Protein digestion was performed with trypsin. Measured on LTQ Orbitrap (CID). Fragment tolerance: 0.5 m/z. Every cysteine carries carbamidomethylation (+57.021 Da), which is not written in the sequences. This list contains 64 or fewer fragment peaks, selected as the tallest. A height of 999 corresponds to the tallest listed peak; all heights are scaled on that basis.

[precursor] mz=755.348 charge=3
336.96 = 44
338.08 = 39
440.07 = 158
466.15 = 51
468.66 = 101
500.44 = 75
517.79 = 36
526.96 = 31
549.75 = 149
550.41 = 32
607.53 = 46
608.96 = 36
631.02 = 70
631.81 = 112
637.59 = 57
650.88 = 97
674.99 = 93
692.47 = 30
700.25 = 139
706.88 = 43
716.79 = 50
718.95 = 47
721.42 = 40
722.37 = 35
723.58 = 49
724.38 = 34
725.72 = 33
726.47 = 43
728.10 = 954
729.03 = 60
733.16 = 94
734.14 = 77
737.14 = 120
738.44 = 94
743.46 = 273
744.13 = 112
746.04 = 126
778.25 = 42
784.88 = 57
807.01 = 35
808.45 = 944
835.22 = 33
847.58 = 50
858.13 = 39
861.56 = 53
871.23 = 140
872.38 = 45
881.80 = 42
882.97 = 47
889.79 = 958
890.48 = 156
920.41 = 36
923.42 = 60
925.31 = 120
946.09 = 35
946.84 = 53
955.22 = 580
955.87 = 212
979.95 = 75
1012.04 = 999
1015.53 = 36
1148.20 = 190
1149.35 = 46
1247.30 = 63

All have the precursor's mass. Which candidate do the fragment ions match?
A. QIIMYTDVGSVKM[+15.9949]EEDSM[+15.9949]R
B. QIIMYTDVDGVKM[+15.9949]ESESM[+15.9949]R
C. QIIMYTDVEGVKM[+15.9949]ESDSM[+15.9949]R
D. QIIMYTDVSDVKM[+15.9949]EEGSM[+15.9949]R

Best fit: D
Matched b and y ions: 7 for A, 6 for B, 8 for C and 13 for D.

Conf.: 0.99
What each peak is: 466.15 = y4, 549.75 = y9^2, 607.53 = y10^2, 650.88 = y11^2, 674.99 = y17^3, 700.25 = y12^2, 808.45 = y14^2, 871.23 = y7, 872.38 = y7 isotope, 889.79 = y15^2, 955.22 = y16^2, 1012.04 = y17^2